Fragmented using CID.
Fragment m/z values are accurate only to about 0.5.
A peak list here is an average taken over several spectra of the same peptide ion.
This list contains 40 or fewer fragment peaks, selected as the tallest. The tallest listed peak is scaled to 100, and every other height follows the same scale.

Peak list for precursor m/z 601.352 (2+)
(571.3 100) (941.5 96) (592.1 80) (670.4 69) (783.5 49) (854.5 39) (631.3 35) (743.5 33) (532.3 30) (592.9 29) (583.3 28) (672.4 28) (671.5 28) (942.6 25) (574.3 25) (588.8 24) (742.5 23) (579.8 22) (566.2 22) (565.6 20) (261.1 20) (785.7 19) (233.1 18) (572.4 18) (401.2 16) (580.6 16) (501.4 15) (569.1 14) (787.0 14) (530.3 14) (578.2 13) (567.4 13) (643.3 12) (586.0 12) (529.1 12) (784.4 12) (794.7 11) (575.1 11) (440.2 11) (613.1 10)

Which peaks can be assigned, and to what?
571.3	y5
670.4	y6 +V
783.5	y7 +I
854.5	y8 +A
941.5	y9 +S
261.1	b2 +M[+15.9949]I
532.3	b5 +SAI
631.3	b6 +V
401.2	b4-H2O
233.1	a2
592.1	precursor-H2O²⁺
572.4	y5 13C
671.5	y6 13C
784.4	y7 13C
942.6	y9 13C

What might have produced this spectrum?
1. M[+15.9949]ISAIVPVISR (confidence 0.99)